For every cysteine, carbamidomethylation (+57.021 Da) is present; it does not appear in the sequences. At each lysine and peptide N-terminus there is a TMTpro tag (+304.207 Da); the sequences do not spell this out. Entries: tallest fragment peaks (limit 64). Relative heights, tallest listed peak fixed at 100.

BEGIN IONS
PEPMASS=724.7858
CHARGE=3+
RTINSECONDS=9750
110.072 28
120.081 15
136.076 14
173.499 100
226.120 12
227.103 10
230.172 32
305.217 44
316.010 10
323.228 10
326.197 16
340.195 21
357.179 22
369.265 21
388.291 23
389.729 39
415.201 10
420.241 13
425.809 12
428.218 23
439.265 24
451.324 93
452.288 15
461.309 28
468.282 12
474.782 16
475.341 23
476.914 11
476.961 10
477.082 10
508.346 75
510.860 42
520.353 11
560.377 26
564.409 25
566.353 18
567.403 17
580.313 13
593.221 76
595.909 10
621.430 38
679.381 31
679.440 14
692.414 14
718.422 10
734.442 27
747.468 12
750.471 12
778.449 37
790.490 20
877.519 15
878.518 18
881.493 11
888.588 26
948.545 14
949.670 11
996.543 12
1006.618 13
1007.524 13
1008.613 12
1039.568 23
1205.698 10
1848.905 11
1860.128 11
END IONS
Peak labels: 451.324 = y1+, 305.217 = tag ion, 510.860 = b4++, 475.341 = b3++, 1039.568 = y7+, 369.265 = b1++, 566.353 = y2+, 567.403 = b5++, 679.440 = y3+, 747.468 = b9++, 425.809 = b2++, 881.493 = y5+, 949.670 = b3+, 718.422 = y11++, 595.909 = b6++
Leading candidate: KIVAIGTSDLDK - 0.99
Modifications: only the fixed ones; Elemental formula: C79[13C]21H173N17[15N]6O28; Calculated monoisotopic mass: 2171.3347 Da; Precursor error: +0.4 ppm; Share of listed intensity explained: 25%; Backbone bonds with an ion: 10 of 11; Measured neutral mass: 2171.336 Da; Order not fixed by the main ion series: S8-D9

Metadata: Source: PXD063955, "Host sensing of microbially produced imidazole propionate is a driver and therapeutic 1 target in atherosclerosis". The sample under study is from Mus musculus. The digesting enzyme was trypsin. Fragmentation: HCD; instrument: Orbitrap Fusion.